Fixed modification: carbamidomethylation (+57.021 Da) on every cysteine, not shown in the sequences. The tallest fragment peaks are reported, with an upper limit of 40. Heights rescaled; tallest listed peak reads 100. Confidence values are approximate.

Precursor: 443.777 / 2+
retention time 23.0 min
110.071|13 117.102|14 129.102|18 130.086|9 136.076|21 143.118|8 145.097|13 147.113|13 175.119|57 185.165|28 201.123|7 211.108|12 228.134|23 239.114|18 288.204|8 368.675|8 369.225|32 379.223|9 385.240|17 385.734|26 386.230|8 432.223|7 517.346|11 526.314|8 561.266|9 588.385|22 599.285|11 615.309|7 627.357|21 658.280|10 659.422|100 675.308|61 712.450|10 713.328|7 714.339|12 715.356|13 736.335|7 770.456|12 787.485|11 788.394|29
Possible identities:
#1 VQAATIKR - 99%
Chemical formula: C38H71N13O11
Matched intensity: 40%
Bond coverage: 5 of 7
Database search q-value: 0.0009
Stretches of unproven order: T5-K7
Ions assigned:
110.071|13[?] 117.102|14[?] 129.102|18[?] 130.086|9[?] 136.076|21[?] 143.118|8[?] 145.097|13[?] 147.113|13[?] 175.119|57[y1] 185.165|28[?] 201.123|7[?] 211.108|12[b2-NH3] 228.134|23[b2] 239.114|18[?] 288.204|8[?] 368.675|8[?] 369.225|32[?] 379.223|9[?] 385.240|17[y7-H2O(2+)] 385.734|26[y7-NH3(2+)] 386.230|8[?] 432.223|7[?] 517.346|11[y4] 526.314|8[?] 561.266|9[?] 588.385|22[y5] 599.285|11[?] 615.309|7[?] 627.357|21[?] 658.280|10[?] 659.422|100[y6] 675.308|61[?] 712.450|10[?] 713.328|7[?] 714.339|12[?] 715.356|13[?] 736.335|7[?] 770.456|12[y7-NH3] 787.485|11[y7] 788.394|29[?]
Probable co-eluting peptide: VLNEEQR [z=2] - y3 (432.223) | y4 (561.266) | y5 (675.308) | y6 (788.394)

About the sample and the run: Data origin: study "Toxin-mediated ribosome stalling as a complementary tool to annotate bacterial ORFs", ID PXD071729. Species sampled: Mycobacterium tuberculosis H37Rv. Protein digestion was performed with trypsin. Spectrometer: Orbitrap Eclipse.